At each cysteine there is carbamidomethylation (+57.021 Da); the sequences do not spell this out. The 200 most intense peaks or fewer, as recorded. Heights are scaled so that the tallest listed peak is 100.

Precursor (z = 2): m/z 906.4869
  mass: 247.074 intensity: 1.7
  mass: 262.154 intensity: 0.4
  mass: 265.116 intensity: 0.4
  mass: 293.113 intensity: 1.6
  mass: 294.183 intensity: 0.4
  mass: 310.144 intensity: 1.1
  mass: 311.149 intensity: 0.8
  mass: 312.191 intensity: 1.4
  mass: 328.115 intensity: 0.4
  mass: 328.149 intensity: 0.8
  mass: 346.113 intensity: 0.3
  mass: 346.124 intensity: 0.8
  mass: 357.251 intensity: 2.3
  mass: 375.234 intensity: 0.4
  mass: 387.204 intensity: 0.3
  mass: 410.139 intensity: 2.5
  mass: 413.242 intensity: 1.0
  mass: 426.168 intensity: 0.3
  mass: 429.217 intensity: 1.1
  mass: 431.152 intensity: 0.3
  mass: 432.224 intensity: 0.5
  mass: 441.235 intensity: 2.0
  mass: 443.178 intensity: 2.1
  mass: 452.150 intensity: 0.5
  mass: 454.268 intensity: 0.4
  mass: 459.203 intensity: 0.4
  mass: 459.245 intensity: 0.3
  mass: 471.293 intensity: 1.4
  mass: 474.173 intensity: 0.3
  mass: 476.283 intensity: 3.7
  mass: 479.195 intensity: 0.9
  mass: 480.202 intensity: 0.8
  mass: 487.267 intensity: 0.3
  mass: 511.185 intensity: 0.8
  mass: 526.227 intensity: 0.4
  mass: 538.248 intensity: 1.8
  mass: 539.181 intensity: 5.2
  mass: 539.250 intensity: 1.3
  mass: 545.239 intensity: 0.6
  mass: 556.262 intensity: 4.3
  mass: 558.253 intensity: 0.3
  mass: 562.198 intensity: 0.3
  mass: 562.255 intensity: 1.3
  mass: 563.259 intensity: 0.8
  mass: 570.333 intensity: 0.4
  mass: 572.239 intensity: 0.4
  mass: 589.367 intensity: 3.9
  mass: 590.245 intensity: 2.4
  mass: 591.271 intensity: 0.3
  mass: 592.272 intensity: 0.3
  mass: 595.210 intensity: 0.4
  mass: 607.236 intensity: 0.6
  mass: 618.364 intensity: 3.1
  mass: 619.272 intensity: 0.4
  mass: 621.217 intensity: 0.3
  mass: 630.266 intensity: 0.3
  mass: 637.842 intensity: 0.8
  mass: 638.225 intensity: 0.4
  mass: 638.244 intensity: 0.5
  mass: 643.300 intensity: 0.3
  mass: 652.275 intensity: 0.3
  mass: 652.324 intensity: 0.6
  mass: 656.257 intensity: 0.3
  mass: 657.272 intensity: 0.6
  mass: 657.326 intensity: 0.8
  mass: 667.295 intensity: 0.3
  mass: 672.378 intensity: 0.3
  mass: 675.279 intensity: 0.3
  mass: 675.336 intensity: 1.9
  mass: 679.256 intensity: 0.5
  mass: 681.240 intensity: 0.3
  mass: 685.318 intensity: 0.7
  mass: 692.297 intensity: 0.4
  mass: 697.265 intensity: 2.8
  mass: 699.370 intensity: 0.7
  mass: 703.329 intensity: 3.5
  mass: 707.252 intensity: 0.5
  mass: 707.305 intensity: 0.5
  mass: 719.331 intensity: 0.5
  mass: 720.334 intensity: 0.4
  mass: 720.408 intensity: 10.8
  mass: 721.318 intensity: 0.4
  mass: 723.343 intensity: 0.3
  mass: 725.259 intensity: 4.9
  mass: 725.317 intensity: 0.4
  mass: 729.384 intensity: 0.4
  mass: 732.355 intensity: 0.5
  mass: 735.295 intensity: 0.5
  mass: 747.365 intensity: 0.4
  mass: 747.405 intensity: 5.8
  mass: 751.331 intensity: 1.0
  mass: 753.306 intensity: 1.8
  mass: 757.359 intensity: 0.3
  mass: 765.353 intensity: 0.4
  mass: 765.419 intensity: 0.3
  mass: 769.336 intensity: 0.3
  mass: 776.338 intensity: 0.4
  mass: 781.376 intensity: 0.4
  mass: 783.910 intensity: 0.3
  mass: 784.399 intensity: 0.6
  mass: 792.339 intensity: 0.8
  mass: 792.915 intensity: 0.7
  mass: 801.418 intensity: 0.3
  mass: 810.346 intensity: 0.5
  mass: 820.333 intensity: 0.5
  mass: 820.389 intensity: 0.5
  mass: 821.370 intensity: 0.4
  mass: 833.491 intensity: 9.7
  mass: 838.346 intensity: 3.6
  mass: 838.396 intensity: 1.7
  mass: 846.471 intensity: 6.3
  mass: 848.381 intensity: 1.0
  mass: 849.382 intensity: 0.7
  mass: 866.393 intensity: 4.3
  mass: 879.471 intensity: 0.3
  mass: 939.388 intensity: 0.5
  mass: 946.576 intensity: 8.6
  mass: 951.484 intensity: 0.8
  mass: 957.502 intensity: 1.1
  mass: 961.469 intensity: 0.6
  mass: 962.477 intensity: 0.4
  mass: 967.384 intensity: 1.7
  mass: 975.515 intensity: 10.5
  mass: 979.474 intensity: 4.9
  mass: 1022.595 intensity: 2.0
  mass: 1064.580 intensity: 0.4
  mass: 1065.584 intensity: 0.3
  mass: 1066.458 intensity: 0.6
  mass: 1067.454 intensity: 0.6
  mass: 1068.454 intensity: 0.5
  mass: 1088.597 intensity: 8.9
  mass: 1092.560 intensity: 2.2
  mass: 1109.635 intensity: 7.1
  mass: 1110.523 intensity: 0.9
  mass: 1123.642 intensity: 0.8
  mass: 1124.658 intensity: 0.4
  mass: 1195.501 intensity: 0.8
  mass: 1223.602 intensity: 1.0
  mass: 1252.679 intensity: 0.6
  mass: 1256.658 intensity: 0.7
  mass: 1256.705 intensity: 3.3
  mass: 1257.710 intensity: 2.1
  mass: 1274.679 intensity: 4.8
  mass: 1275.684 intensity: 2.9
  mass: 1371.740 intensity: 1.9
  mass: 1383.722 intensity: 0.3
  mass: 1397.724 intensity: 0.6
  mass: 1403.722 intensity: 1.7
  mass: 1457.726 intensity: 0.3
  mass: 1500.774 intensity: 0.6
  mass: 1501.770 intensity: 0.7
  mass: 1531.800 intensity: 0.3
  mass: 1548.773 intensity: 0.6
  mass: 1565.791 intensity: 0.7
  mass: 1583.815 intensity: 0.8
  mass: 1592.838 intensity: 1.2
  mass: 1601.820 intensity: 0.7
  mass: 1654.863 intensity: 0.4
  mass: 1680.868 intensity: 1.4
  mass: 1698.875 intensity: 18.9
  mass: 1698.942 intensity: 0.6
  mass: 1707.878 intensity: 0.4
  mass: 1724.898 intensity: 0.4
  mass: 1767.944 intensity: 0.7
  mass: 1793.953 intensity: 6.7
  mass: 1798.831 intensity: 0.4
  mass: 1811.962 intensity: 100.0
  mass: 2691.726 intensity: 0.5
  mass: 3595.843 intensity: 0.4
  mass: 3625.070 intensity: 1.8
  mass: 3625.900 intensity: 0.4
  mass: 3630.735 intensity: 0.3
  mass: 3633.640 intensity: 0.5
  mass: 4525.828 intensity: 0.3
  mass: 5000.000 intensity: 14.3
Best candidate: LPTEDFYLIMLTLSR
Reliability: 99%
Other contenders: nothing close
Modifications: none
Matched intensity: 59%
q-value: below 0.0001
Ion assignments: 262.154 -> y2, 294.183 -> b3-H2O, 312.191 -> b3, 328.115 -> int(TED-H2O), 328.149 -> int(PTE), 346.124 -> int(TED), 375.234 -> y3, 413.242 -> a4, 426.168 -> int(DFY), 441.235 -> b4, 443.178 -> int(PTED), 476.283 -> y4, 538.248 -> b5-H2O, 539.250 -> int(DFYL), 556.262 -> b5, 589.367 -> y5, 590.245 -> int(PTEDF), 675.336 -> a6, 685.318 -> b6-H2O, 703.329 -> b6, 720.408 -> y6, 753.306 -> int(PTEDFY), 801.418 -> y13^2, 833.491 -> y7, 838.396 -> a7, 848.381 -> b7-H2O, 849.382 -> b7-H2O isotope, 866.393 -> b7, 946.576 -> y8, 951.484 -> a8, 961.469 -> b8-H2O, 962.477 -> b8-H2O isotope, 979.474 -> b8, 1092.560 -> b9, 1109.635 -> y9, 1223.602 -> b10, 1256.705 -> y10, 1257.710 -> y10 isotope, 1371.740 -> y11, 1500.774 -> y12, 1501.770 -> y12 isotope, 1583.815 -> y13-H2O, 1601.820 -> y13, 1680.868 -> y14-H2O, 1698.875 -> y14, 1811.962 -> prec

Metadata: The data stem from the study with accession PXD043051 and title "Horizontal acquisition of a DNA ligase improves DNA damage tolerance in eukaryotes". The biological source of the sample is Adineta vaga. Sample conditions: material: whole animal soluble protein extract. Protease for the digest: trypsin. Tandem mass spectra were obtained on timsTOF Pro.